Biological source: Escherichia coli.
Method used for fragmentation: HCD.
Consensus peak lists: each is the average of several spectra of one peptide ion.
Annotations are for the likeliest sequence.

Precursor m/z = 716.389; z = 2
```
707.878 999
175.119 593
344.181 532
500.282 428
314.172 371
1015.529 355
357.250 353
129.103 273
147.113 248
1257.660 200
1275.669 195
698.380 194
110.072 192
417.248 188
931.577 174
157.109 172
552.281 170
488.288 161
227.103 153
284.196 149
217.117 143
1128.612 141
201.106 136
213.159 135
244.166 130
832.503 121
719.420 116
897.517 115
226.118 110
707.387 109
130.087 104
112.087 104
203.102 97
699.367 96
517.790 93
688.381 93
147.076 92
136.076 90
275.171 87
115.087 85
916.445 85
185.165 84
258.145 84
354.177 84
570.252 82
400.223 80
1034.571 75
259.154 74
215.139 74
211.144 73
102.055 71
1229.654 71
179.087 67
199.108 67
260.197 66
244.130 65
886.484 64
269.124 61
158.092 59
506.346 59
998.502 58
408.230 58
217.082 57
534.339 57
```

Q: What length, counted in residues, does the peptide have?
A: Its length is 12 residues.

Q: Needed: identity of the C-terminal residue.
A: R = arginine.

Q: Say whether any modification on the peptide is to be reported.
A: No, none to report.

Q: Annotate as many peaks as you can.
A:
175.119 → y1
916.445 → y8
1275.669 → y11
408.230 → b7++
886.484 → b8
1015.529 → b9
1128.612 → b10
1257.660 → b11
157.109 → y1-H2O
158.092 → y1-NH3
998.502 → b9-NH3
1229.654 → a11
707.387 → precursor-H2O++
707.878 → precursor-NH3++
284.196 → internal IVA
314.172 → internal AEL
102.055 → imm. E
112.087 → imm. R-NH3

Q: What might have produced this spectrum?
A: RFIVANNAELER 0.98

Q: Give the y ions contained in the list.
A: y1, y8 and y11.